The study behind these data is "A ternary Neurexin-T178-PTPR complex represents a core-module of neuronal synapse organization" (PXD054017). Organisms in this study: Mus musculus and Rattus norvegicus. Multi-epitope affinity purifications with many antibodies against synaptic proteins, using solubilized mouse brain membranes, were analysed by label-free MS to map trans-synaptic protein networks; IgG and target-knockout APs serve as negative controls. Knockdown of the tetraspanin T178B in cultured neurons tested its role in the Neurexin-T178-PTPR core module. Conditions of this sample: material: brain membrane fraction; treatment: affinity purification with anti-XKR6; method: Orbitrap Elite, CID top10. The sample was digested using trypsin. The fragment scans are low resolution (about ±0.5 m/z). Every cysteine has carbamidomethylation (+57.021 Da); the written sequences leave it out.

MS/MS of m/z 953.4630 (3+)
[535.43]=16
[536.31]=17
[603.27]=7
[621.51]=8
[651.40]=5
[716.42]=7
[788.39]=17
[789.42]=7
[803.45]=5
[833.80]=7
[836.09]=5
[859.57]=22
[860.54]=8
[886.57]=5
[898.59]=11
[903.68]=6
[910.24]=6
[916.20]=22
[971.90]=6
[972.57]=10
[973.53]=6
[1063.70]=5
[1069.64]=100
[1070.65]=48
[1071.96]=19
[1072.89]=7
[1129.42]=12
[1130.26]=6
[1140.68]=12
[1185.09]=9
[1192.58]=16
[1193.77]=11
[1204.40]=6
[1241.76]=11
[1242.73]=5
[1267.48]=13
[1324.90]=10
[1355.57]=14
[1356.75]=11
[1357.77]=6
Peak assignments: 535.43 [y9^2], 536.31 [y4], 621.51 [y11^2], 651.40 [y5], 716.42 [b6], 788.39 [y6], 789.42 [y6 iso1], 803.45 [b7], 833.80 [y14^2], 859.57 [y7], 860.54 [y7 iso1], 886.57 [b15-H2O^2], 898.59 [y15^2], 916.20 [y23^3], 971.90 [y16^2], 972.57 [y8], 973.53 [y8 iso1], 1069.64 [y9], 1070.65 [y9 iso1], 1071.96 [y18^2], 1129.42 [y19^2], 1140.68 [y10], 1192.58 [b10], 1241.76 [y11], 1242.73 [y11 iso1], 1267.48 [y21^2], 1324.90 [y22^2], 1355.57 [b11]
Assignment: LPDFQDSIFEYFN[+0.9840]TAPLAHDLTFR - 0.95
Modified residues: deamidation on N13 | Formula: C134H188N30O40 | Explained intensity: 84% | Backbone bonds with an ion: 18 of 23 | Protein match: Serine/threonine-protein kinase MRCK beta (Cdc42bpb, Q7TT50) | Protein positions: 944-967 | Species: Mus musculus | Observed mass: 2857.367 Da